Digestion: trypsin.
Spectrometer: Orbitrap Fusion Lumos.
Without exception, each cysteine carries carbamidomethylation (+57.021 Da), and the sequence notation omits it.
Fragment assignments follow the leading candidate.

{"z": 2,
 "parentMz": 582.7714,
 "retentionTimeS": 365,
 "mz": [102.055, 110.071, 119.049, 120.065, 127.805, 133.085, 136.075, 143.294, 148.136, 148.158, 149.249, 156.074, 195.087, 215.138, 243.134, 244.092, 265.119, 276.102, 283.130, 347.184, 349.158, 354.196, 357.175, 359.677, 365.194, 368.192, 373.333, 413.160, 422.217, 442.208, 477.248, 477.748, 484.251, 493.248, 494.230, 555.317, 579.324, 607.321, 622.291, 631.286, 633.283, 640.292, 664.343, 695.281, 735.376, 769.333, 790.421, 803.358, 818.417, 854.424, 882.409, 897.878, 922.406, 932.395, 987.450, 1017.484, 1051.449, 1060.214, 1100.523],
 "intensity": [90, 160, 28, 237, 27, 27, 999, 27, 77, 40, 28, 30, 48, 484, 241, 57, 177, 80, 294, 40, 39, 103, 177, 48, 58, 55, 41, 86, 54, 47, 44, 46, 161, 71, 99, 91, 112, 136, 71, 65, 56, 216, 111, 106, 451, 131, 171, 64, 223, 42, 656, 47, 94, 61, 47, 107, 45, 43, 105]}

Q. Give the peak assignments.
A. y1+ +T (120.065) | y2+ +Y (283.130) | y6+ (695.281) | y8+ +NL (922.406) | y9+ +E (1051.449) | b2+ +LE (243.134) | b3+ +N (357.175) | b5+ +LH (607.321) | b6+ +G (664.343) | b7+ +A (735.376) | b7++ (368.192) | b8+ +M(ox) (882.409) | y1-H2O+ (102.055) | y2-H2O+ (265.119) | y6-CH4SO+ (631.286) | y9-CH4SO+ (987.450) | b7-NH3++ (359.677) | b8-CH4SO+ (818.417) | a2+ (215.138) | a5+ (579.324) | internal HG (195.087) | internal EN (244.092) | internal GAM(ox) (276.102) | internal NLH (365.194) | internal HGAM(ox) (413.160) | internal NLHG (422.217) | Imm-H (110.071) | Imm-Y (136.075)

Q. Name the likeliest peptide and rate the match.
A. LENLHGAM(ox)YT
P(correct): 0.99

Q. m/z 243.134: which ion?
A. The ion b2+ accounts for m/z 243.134: the first 2 residues (LE), charge 1+.

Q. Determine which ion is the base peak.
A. The peak at m/z 136.075 comes from Imm-Y, that is, the immonium ion of tyrosine.

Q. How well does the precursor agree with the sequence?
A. By calculation the m/z is 582.7713, which means an error of +0.1 ppm.